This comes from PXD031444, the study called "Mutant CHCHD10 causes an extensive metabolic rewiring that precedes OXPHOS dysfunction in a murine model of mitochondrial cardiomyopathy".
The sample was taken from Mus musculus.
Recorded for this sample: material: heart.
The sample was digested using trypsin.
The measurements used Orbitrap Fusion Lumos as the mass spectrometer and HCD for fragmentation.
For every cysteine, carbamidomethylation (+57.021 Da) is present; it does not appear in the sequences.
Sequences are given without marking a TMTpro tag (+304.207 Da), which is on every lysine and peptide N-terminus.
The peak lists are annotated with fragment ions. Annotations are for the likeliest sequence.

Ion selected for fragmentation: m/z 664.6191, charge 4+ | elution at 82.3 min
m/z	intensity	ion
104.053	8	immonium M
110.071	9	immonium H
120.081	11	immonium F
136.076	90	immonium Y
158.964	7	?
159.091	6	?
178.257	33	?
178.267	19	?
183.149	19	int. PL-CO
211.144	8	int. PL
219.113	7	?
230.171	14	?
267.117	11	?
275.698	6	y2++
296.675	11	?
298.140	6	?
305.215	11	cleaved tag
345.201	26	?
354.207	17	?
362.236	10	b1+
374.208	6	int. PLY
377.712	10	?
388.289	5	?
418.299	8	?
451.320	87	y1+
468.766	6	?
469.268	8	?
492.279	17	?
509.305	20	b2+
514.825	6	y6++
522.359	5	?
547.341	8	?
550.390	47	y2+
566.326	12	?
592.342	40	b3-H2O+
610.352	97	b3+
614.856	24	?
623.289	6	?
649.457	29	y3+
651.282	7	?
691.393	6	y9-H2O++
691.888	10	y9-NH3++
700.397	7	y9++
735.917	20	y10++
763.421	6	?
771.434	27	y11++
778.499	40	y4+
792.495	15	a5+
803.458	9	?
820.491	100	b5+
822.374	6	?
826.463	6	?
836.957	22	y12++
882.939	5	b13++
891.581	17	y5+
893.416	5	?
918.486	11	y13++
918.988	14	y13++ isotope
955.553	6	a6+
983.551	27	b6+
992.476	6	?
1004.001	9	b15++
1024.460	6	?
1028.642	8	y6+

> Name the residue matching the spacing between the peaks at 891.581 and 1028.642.
The separation is 137.061, consistent with histidine (H) at residue mass 137.059.

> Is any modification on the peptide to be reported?
None.

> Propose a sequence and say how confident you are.
1. GFTPLYMAAQENHLEVVK (0.99)

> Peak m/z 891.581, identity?
It is y5+ at m/z 891.581: the last 5 residues (LEVVK), charge 1+.

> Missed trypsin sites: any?
None present.

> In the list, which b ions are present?
b1, b2, b3, b5, b6, b13 and b15.

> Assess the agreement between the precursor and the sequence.
Calculated m/z 664.6170 implies an error of +3.2 ppm.